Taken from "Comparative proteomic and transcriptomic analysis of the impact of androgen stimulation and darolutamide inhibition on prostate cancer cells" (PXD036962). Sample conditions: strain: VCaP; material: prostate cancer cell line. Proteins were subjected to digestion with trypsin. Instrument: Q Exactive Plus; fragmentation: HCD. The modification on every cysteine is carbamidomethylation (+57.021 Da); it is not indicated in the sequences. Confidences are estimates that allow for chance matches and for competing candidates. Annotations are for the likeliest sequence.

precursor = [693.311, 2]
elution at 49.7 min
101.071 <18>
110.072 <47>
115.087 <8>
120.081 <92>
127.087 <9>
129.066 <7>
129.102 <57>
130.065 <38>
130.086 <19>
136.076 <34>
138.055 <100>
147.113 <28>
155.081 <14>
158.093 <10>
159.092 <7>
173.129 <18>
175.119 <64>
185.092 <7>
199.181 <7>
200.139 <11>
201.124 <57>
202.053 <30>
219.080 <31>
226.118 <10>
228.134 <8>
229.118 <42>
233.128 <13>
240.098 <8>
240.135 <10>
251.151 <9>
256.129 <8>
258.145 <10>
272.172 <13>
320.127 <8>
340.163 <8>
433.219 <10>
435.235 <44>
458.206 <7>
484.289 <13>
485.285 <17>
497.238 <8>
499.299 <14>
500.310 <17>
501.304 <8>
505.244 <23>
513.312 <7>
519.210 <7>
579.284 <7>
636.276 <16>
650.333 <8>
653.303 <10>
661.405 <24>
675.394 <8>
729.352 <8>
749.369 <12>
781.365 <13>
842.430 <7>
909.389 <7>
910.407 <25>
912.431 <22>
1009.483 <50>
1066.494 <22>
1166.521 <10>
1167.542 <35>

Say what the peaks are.
* 175.119 = y1 +R
* 435.235 = y3 +PY
* 653.303 = y4 +W[Dioxidation]
* 781.365 = y5 +Q
* 910.407 = y6 +E
* 1009.483 = y7 +V
* 505.244 = y7++
* 1066.494 = y8 +G
* 1167.542 = y9 +T
* 219.080 = b2 +AM[Oxidation]
* 320.127 = b3 +T
* 158.093 = y1-NH3
* 636.276 = y4-NH3
* 155.081 = b2-CH4SO
* 256.129 = b3-CH4SO
* 458.206 = b5-H2O
* 240.135 = int. TGV-H2O
* 258.145 = int. TGV
* 101.071 = imm(Q)
* 136.076 = imm(Y)
* 159.092 = imm(W)

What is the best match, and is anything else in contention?
AM[Oxidation]TGVEQW[Dioxidation]PYR
Probability: 90%
Other contenders: n/a

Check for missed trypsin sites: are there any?
Zero missed sites.

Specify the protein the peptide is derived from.
T-complex protein 1 subunit gamma (CCT3, P49368), residues 428 to 438.

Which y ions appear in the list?
y1, y3, y4, y5, y6, y7, y8 and y9.

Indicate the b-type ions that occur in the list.
b2 and b3.